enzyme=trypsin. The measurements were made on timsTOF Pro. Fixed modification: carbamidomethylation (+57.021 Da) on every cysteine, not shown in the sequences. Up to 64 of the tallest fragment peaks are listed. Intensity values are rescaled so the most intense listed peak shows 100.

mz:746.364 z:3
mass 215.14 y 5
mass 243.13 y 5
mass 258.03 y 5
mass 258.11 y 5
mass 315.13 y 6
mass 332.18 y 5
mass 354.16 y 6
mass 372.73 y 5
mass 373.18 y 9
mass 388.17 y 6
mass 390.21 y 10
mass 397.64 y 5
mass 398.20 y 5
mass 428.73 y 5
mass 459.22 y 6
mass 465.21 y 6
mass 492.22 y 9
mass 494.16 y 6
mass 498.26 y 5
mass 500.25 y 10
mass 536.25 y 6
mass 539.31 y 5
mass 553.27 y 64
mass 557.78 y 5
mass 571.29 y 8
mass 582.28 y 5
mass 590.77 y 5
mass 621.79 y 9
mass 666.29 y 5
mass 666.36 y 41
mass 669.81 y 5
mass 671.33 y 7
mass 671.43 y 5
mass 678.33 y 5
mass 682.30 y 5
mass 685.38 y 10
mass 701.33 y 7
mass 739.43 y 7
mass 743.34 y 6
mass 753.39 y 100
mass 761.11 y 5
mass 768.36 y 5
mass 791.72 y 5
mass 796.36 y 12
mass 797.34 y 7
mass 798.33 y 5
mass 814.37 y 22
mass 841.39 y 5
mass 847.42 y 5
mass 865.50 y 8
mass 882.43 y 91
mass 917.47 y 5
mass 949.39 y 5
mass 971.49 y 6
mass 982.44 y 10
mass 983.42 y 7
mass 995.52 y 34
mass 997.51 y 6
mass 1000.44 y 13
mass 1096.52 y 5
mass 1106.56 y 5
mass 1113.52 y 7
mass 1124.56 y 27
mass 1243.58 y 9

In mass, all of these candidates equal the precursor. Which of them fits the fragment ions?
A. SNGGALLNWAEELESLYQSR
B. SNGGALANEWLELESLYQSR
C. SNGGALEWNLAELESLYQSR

B. b and y ion matches: 10 for A, 13 for B and 10 for C.

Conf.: high
Assigned peaks:
315.13: int ANE
373.18: y3-NH3
390.21: y3
498.26: y8++
500.25: b6
536.25: y4-NH3
553.27: y4
571.29: b7
666.36: y5
753.39: y6
796.36: b9-H2O
797.34: b9-NH3
814.37: b9
882.43: y7
982.44: b10-H2O
983.42: b10-NH3
995.52: y8
1000.44: b10
1096.52: b11-NH3
1106.56: y9-H2O
1113.52: b11
1124.56: y9